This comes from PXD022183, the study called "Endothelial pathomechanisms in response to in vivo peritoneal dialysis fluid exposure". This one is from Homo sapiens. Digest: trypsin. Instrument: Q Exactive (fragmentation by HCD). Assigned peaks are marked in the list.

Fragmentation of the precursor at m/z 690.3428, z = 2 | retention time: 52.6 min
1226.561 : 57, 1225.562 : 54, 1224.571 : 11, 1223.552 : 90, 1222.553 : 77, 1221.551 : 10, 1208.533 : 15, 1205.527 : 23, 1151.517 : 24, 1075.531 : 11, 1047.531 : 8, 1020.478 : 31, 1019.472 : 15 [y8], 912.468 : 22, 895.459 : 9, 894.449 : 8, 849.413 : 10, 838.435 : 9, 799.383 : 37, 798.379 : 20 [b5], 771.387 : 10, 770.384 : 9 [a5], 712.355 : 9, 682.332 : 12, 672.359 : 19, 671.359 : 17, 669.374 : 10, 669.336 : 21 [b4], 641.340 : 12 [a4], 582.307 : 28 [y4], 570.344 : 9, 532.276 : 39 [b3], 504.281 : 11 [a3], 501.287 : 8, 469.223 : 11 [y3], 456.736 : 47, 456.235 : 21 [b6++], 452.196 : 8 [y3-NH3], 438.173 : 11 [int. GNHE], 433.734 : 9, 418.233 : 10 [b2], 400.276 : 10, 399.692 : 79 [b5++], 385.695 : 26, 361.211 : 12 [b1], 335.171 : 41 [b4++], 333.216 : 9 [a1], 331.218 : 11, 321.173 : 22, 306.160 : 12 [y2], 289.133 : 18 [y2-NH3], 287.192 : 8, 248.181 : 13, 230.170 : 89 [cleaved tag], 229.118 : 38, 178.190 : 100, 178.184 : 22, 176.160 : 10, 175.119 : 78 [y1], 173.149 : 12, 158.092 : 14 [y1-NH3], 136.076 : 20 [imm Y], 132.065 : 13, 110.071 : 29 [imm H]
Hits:
#1 [+229.1629]-MGNHELYMR (0.99)
PTMs: a TMT 6/10/11-plex tag on the N-terminus; Elemental formula: C56[13C]4H95N16[15N]O16S2; Monoisotopic mass: 1378.6689 Da; Precursor mass error: +1.6 ppm; Matched intensity: 40%; Backbone bonds with an ion: 8 of 8; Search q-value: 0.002; Neutral mass: 1378.671 Da; Termini: one end was not made by the enzyme; Residues whose order the peaks leave open: none